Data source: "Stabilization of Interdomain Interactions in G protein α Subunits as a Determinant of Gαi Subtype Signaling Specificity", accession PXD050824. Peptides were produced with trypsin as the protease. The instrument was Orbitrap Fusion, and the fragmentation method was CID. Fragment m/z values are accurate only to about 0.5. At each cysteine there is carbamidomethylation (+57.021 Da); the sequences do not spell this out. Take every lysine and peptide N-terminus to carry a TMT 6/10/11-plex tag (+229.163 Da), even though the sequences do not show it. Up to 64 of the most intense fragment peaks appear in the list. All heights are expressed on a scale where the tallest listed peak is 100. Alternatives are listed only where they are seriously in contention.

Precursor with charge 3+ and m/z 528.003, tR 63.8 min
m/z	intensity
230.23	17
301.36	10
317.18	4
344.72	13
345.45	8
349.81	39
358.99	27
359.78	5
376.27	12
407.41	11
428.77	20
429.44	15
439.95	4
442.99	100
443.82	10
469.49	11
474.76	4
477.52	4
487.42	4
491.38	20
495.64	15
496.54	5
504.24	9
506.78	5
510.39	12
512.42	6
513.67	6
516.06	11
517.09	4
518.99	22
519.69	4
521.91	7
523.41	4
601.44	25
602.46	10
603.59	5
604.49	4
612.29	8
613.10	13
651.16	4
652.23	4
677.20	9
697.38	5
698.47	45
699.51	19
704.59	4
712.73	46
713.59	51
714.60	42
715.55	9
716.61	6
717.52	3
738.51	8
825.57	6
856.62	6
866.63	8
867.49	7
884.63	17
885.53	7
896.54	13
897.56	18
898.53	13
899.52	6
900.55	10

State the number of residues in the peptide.
8 residues.

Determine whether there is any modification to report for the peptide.
No, nothing to report.

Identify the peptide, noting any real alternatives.
EKPAPPQK
Match confidence: firm

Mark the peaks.
y3^2 = 301.36; y4^2 = 349.81; b2^2 = 358.99; y1 = 376.27; b3^2 = 407.41; b4^2 = 442.99; y2-17 = 487.42; b5^2 = 491.38; y2 = 504.24; y3 = 601.44; y3 13C = 602.46; y4 = 698.47; y6 = 866.63; b4 = 884.63; b4 13C = 885.53

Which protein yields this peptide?
Scavenger receptor class F member 2 (SCARF2, Q96GP6), residues 800 to 807.

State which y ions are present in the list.
y1, y2, y3, y4 and y6.